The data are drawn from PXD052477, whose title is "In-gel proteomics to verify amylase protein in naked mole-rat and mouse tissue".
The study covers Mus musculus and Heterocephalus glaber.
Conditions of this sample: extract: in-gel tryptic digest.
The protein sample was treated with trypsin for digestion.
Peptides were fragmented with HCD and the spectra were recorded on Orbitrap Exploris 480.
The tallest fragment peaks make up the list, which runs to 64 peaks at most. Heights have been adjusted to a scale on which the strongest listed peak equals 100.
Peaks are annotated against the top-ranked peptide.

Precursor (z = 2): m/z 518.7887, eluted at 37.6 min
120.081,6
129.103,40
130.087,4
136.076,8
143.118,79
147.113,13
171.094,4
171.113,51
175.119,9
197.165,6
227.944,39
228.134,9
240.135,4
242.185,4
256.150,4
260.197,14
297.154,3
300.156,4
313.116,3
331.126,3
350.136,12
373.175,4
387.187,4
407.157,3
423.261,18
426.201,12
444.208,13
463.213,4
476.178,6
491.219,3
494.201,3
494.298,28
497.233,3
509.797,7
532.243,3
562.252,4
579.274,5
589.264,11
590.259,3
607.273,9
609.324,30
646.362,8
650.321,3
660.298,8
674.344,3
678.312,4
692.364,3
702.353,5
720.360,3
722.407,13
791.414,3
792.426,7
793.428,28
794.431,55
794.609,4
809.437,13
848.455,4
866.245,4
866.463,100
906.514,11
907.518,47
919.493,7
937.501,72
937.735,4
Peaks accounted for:
* 147.11 = y1
* 260.20 = y2
* 423.26 = y3
* 494.30 = y4
* 609.32 = y5
* 722.41 = y6
* 809.44 = y7
* 866.46 = y8
* 937.50 = y9
* 171.11 = b2
* 228.13 = b3
* 129.10 = y1-18
* 130.09 = y1-17
* 242.19 = y2-18
* 848.46 = y8-18
* 919.49 = y9-18
* 297.15 = b4-18
* 143.12 = a2
* 300.16 = internal IDA
* 350.14 = internal DAY
* 373.18 = internal GSID
* 387.19 = internal SIDA
* 136.08 = Y immonium
Candidates:
1. VAGSIDAYLK: very high, 99%
Modified residues: none
Calculated mass: 1035.5601 Da
Mass error: +2.7 ppm
Bond coverage: 9 of 9
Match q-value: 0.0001
Protein match: Uncharacterized protein KIAA0513 homolog isoform X1 (Kiaa0513, A0AAX6SRH2)
Organism: Heterocephalus glaber
Neutral mass: 1035.563 Da